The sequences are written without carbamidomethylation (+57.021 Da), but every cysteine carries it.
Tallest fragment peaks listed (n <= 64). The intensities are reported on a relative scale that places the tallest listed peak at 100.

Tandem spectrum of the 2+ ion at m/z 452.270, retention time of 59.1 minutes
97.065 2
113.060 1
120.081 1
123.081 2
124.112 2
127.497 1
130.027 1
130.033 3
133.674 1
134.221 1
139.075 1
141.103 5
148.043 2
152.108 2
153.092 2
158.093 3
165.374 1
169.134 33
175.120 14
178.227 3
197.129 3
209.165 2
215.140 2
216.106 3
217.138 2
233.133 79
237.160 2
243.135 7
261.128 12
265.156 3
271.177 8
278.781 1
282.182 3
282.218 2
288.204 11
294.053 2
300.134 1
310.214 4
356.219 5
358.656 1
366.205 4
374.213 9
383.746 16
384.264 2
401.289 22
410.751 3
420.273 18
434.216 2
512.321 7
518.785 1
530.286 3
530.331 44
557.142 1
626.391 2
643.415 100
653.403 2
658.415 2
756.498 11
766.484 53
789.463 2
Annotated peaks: {"y5": 643.415, "a2": 233.133, "y4": 530.331, "y3": 401.289, "p-CH4SO++": 420.273, "y1": 175.120, "b2": 261.128, "y6": 756.498, "y2": 288.204, "b3": 374.213, "y2-NH3": 271.177, "int(LE)": 243.135, "y4-H2O": 512.321, "int(ILE)": 356.219, "b3-CH4SO": 310.214, "y1-NH3": 158.093, "b2-CH4SO": 197.129, "y5-NH3": 626.391, "y3-NH3": 384.264, "int(LE-CO)": 215.140}
Top hit: M[+15.9949]ILEILR
Posterior probability: 99%
Mods: oxidation on M1 | Monoisotopic mass: 902.5259 Da | Explained intensity: 67% | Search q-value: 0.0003 | Stretches of unproven order: none

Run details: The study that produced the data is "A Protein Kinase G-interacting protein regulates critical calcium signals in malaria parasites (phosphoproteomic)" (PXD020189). Species of origin: Plasmodium berghei ANKA. The study examines how the cGMP-dependent protein kinase PKG controls calcium signals in malaria parasites through its partner protein ICM1. Phosphoproteomic analysis in Plasmodium berghei gametocytes maps a densely phosphorylated ICM1 region whose phosphorylation depends on PKG activity. The sample: strain: ANKA. Proteins were digested with trypsin. Spectra were acquired on Orbitrap Fusion Lumos.